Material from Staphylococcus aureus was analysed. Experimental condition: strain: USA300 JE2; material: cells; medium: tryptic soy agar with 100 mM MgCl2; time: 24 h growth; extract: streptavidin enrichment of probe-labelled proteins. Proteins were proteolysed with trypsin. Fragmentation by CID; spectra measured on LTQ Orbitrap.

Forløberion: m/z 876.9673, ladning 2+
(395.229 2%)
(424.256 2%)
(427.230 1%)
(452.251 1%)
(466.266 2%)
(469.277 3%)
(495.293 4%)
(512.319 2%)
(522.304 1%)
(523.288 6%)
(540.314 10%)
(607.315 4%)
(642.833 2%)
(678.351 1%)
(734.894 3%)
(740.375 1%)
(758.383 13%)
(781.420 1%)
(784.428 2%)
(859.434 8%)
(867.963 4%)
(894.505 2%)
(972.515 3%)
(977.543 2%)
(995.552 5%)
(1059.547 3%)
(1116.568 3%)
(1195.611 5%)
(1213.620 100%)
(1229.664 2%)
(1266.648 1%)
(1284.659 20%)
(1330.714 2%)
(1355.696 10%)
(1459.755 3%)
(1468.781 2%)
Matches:
- GQVLAAPGSITPHTEFK	very strong
Modified residues: none; Calculated monoisotopic mass: 1751.9206 Da; Precursor error: -0.3 ppm; Intensity explained: 96%; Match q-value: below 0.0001; Protein match: Elongation factor Tu (tuf, P64028); Protein positions: 290-306; Protein's organism: Staphylococcus aureus
Labelled peaks:
b(5)-NH3	452.25
b(5)	469.28
a(6)	512.32
b(6)-H2O	522.30
b(6)-NH3	523.29
b(6)	540.31
y(11)^2+	607.32
y(12)^2+	642.83
y(13)^2+	678.35
y(14)^2+	734.89
y(6)-H2O	740.38
y(6)	758.38
b(9)	781.42
y(15)^2+	784.43
y(7)	859.43
parent-H2O^2+	867.96
b(10)	894.51
y(8)	972.52
b(11)-H2O	977.54
b(11)	995.55
y(9)	1059.55
y(10)	1116.57
y(11)-H2O	1195.61
y(11)	1213.62
b(13)	1229.66
y(12)-H2O	1266.65
y(12)	1284.66
b(14)	1330.71
y(13)	1355.70
b(15)	1459.76
y(14)	1468.78